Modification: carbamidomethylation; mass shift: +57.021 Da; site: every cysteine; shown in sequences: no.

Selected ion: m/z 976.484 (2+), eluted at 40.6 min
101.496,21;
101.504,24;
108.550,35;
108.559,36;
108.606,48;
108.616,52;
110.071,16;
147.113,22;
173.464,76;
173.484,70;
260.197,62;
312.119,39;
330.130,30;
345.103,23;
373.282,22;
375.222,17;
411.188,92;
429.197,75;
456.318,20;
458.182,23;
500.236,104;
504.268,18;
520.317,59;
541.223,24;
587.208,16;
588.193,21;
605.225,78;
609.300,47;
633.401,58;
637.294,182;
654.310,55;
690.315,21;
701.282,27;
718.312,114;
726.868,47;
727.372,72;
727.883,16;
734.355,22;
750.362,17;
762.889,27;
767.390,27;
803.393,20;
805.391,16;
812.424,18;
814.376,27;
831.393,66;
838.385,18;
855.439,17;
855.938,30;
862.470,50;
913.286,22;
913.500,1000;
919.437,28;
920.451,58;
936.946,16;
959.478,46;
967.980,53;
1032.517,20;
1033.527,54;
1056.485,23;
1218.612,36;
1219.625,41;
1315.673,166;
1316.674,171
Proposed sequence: (ac)-AESVAHPSVLNATEEDIK, confident
Molecular formula: C83H134N22O32
Theoretical neutral mass: 1950.9535 Da
Bonds covered: 14 of 17
Observed mass: 1950.953 Da
Stretches of unproven order: A1-E2, S8-V9, T13-E14
Peak identities:
637.294 → b6
1316.674 → y12 iso1
1315.673 → y12
500.236 → b5
411.188 → b4-H2O
429.197 → b4
727.372 → y13++ iso1
260.197 → y2
920.451 → b9
1033.527 → b10
967.980 → parent-NH3++
609.300 → a6
726.868 → y13++
1219.625 → b12 iso1
312.119 → b3-H2O
1218.612 → b12
855.938 → y16++ iso1
330.130 → b3
919.437 → y8
147.113 → y1
734.355 → b7
1032.517 → y9
838.385 → b16-NH3++
504.268 → y4
855.439 → y16++
375.222 → y3
110.071 → imm(H)
805.391 → y7

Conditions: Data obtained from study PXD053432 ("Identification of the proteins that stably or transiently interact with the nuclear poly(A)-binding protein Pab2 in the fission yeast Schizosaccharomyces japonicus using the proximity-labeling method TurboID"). Sample origin: Schizosaccharomyces japonicus. The sample: material: vegetative cells; genotype: parental strain (untagged); treatment: no bait (parental control); extract: streptavidin enrichment of biotinylated proteins. The digestion used trypsin. The instrument was Orbitrap Fusion, and the fragmentation method was HCD.